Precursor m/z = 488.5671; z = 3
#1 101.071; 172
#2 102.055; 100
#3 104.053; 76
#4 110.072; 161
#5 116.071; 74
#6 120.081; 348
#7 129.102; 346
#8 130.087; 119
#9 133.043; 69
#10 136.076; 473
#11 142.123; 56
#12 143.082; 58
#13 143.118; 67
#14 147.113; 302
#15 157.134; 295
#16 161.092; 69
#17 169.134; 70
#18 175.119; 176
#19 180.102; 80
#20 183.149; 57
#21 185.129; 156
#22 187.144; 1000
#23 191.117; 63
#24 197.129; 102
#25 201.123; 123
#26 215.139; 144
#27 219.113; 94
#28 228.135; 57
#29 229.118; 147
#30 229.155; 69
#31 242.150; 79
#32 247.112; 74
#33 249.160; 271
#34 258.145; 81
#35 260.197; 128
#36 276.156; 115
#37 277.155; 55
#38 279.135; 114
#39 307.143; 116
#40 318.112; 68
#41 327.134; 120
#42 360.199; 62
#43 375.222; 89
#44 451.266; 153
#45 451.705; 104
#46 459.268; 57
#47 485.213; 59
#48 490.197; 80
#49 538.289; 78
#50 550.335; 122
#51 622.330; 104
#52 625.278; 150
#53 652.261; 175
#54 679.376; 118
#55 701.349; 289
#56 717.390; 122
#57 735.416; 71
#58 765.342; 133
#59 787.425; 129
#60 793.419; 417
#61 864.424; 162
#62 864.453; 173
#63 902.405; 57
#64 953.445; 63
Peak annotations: imm E (102.06), imm H (110.07), imm F (120.08), y1-18 (129.10), y1-17 (130.09), imm C(cam) (133.04), y1 (147.11), a2 (187.14), b2-18 (197.13), b2 (215.14), y2 (307.14), y7(2+) (451.71), internal FAEH (485.21), y10(2+) (625.28), y5 (652.26), y6 (765.34), y7 (902.41)
Plausible peptides:
1. TIFAEHISEEC(+57.02)K, probability 0.99
Modifications: carbamidomethylation on C11
Molecular formula: C63H98N16O22S
Theoretical neutral mass: 1462.6762 Da
Precursor mass error: +2.2 ppm
Share of listed intensity explained: 37%
Bonds covered: 6 of 11

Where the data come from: For digestion, trypsin was used. Data were collected on Q Exactive HF.